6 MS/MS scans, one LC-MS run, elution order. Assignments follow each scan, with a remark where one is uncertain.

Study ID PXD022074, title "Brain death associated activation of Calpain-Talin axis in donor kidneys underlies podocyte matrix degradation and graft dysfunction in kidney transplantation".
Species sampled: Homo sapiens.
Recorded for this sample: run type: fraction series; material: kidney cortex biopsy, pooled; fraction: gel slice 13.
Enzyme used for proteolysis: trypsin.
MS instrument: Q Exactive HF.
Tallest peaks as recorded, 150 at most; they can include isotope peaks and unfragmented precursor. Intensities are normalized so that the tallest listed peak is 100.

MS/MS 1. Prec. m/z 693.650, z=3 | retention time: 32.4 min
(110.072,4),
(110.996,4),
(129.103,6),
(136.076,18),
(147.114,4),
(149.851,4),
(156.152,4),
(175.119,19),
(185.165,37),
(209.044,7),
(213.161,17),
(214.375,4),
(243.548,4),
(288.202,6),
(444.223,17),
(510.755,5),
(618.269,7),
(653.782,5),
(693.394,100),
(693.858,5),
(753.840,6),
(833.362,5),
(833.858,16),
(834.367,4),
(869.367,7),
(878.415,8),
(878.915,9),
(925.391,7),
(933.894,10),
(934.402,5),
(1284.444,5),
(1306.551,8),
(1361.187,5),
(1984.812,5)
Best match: VLEAC(+57.02)SIAC(+57.02)NKNTC(+71.04)PGDR
Probability correct: 75%
Lower-ranked matches: none in contention
Neutral mass: 2077.928 Da
Assigned peaks:
- 175.119: y1
- 444.223: y4
- 618.269: y5
- 833.362: y7
- 1306.551: y11
- 653.782: y11^2+
- 753.840: y13^2+
- 833.858: y14^2+
- 869.367: y15^2+
- 933.894: y16^2+
- 213.161: b2
- 925.391: y16-NH3^2+
- 185.165: a2
- 834.367: y14^2+ 13C
- 934.402: y16^2+ 13C

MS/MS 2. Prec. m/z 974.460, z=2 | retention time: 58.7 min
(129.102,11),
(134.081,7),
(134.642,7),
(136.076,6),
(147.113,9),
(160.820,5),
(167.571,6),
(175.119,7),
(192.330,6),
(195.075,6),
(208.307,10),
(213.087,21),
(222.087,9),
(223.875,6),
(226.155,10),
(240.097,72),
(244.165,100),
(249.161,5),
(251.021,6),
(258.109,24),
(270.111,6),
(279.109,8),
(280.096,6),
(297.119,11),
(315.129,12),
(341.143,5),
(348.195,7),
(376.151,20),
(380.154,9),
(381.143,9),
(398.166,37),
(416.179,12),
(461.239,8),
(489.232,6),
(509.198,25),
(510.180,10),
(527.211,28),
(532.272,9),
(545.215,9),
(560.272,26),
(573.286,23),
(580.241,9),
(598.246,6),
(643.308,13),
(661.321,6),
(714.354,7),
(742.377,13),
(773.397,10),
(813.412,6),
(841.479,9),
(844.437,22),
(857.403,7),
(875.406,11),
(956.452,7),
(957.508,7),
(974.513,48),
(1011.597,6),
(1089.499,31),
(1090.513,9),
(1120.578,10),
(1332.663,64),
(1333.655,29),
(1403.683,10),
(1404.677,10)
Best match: (+42.01)-NTGTEAPDYLATVDVDPK
Probability correct: 90%
Lower-ranked matches: none in contention
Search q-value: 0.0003; Neutral mass: 1946.905 Da
Assigned peaks:
- 147.113: y1
- 244.165: y2
- 573.286: y5
- 773.397: y7
- 844.437: y8
- 957.508: y9
- 1120.578: y10
- 1332.663: y12
- 1403.683: y13
- 258.109: b2
- 315.129: b3
- 416.179: b4
- 545.215: b5
- 129.102: y1-H2O
- 226.155: y2-H2O
- 240.097: b2-H2O
- 297.119: b3-H2O
- 398.166: b4-H2O
- 527.211: b5-H2O
- 598.246: b6-H2O
- 213.087: internal PD
- 376.151: internal PDY
- 489.232: internal PDYL
- 560.272: internal PDYLA
- 661.321: internal PDYLAT
- 136.076: immonium Y
- 1333.655: y12 13C
- 1404.677: y13 13C

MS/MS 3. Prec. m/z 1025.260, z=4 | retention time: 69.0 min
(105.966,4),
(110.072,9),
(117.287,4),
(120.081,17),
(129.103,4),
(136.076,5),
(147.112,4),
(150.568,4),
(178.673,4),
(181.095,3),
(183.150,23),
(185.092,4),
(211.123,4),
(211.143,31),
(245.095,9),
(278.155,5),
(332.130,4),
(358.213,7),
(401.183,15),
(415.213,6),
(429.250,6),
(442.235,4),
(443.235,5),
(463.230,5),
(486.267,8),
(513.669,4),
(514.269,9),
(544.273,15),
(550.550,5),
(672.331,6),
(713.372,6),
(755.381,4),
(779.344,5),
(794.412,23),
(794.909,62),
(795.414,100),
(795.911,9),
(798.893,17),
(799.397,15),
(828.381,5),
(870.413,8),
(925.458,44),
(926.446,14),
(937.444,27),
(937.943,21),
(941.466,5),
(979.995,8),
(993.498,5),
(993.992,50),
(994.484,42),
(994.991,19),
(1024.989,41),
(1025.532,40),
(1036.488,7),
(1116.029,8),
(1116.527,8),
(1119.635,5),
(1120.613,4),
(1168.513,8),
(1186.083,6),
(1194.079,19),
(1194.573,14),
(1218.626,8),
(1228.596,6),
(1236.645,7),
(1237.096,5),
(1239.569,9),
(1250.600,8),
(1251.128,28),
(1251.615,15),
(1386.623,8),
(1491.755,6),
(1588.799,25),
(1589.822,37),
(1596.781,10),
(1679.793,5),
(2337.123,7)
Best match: AFITHGGAN(+0.98)GIYEAIYHGIPM(+15.99)VGIPLFADQPDNIAHMK isolated at M+2
Probability correct: 90%
Lower-ranked matches: none in contention
Neutral mass: 4097.011 Da (M+2 peak)
Assigned peaks:
- 147.112: y1
- 278.155: y2
- 415.213: y3
- 713.372: y6
- 925.458: y8
- 463.230: y8^2+
- 1239.569: y11
- 1386.623: y12
- 1596.781: y14
- 798.893: y14^2+
- 755.381: b8
- 870.413: b9
- 1679.793: b16
- 937.444: b18^2+
- 993.992: b19^2+
- 1116.029: b21^2+
- 1194.079: b23^2+
- 1250.600: b24^2+
- 129.103: y1-H2O
- 1036.488: y9-NH3
- 358.213: internal PLF
- 401.183: internal PM(+15.99)VG
- 429.250: internal PLFA
- 514.269: internal PM(+15.99)VGI
- 544.273: internal PLFAD
- 672.331: internal PLFADQ
- 110.072: immonium H
- 120.081: immonium F
- 136.076: immonium Y
- 799.397: y14^2+ 13C
- 937.943: b18^2+ 13C
- 1116.527: b21^2+ 13C
- 1194.573: b23^2+ 13C

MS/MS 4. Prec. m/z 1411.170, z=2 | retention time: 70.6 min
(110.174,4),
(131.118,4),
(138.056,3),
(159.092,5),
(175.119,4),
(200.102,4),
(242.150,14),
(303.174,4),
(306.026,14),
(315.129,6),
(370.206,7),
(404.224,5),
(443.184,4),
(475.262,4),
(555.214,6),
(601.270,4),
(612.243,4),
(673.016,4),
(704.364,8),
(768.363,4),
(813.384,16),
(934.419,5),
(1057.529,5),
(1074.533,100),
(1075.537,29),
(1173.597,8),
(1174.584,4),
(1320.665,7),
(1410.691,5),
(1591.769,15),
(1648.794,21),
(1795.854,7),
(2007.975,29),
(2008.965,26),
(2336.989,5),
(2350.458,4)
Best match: LQQADWAPDFGPSSFVPSWGATATGAR isolated at M+1
Probability correct: 99%
Lower-ranked matches: none in contention
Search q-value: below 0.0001; Neutral mass: 2820.325 Da (M+1 peak)
Assigned peaks:
- 175.119: y1
- 303.174: y3
- 404.224: y4
- 475.262: y5
- 704.364: y8
- 1074.533: y11
- 1173.597: y12
- 1320.665: y13
- 1591.769: y16
- 1648.794: y17
- 1795.854: y18
- 2007.975: y20
- 242.150: b2
- 370.206: b3
- 813.384: b7
- 200.102: internal QA
- 315.129: internal QAD
- 443.184: internal QQAD
- 159.092: immonium W
- 1075.537: y11 13C
- 2008.965: y20 13C

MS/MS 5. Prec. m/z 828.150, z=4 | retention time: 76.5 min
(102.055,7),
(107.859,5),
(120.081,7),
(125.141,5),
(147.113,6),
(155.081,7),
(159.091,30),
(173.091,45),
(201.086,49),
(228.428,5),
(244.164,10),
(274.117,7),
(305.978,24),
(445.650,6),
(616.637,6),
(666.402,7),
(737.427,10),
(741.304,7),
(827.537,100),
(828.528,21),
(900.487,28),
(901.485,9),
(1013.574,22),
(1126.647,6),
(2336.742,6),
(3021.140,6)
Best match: AEVDTFMFEGHDTTASGISWILYALATHPK isolated at M+1
Probability correct: 90%
Lower-ranked matches: none in contention
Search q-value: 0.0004; Neutral mass: 3308.571 Da (M+1 peak)
Assigned peaks:
- 147.113: y1
- 244.164: y2
- 666.402: y6
- 737.427: y7
- 900.487: y8
- 1013.574: y9
- 1126.647: y10
- 201.086: b2
- 173.091: a2
- 274.117: internal SW
- 102.055: immonium E
- 120.081: immonium F
- 159.091: immonium W
- 901.485: y8 13C

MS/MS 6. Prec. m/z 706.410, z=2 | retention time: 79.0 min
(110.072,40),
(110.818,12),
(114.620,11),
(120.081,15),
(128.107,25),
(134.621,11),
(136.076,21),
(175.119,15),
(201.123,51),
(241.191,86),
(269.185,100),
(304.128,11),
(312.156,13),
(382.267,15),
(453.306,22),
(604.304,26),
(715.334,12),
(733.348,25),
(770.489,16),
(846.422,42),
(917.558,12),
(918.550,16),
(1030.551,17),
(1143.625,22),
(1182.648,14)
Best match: (+42.01)-LLIALLESNQQK
Probability correct: 85%
Lower-ranked matches: none in contention
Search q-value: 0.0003; Neutral mass: 1410.805 Da
Assigned peaks:
- 604.304: y5
- 733.348: y6
- 846.422: y7
- 1030.551: y9
- 1143.625: y10
- 269.185: b2
- 382.267: b3
- 453.306: b4
- 715.334: y6-H2O
- 128.107: a1
- 241.191: a2